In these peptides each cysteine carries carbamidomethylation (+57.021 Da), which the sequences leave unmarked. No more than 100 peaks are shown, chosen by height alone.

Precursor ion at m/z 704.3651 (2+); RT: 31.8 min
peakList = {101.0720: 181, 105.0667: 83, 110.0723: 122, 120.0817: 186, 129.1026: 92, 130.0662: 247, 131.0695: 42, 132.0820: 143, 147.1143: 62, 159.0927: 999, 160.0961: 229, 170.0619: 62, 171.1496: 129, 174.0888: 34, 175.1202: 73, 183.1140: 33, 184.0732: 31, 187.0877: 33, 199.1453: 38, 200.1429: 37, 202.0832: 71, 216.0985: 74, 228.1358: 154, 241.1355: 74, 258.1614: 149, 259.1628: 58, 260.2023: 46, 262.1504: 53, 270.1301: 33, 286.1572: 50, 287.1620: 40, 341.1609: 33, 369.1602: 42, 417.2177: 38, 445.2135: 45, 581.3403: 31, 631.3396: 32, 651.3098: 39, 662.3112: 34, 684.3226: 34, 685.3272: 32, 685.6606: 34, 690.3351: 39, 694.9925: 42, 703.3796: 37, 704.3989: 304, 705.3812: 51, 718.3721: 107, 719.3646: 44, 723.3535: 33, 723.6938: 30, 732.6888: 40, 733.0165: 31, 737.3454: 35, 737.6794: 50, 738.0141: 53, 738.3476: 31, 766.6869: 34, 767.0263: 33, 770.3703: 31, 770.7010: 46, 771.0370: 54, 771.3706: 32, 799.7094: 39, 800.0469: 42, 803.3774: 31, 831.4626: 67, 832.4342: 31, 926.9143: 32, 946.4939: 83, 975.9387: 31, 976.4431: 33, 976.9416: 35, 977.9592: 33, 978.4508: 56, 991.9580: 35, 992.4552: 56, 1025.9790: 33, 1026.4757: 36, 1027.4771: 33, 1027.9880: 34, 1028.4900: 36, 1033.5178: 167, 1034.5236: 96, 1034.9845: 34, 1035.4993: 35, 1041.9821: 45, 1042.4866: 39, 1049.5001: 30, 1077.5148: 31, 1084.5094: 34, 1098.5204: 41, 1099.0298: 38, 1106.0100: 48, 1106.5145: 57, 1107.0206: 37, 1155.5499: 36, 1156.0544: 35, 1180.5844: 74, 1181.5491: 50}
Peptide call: AGVFSDLSNQELK
How sure: confident
Mods: none
Matched intensity: 21%
Organism: Homo sapiens
Observed mass: 1406.716 Da
Residues the ladder does not order: A1-V3, N9-E11
Annotation:
  147.11 y1
  260.20 y2
  631.34 y5
  718.37 y6
  831.46 y7
  946.49 y8
  1033.52 y9
  1180.58 y10
  228.14 b3
  690.34 b7
  129.10 y1-18
  101.07 a2
  200.14 a3
  120.08 Imm-F
  1034.52 y9 isotope

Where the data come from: The sample comes from Homo sapiens. Experimental condition: material: kidney biopsy, formalin-fixed paraffin-embedded; clinical group: focal segmental glomerulosclerosis (children). Proteins were cut into peptides with trypsin. Spectra were acquired by HCD fragmentation; the instrument was Q Exactive HF.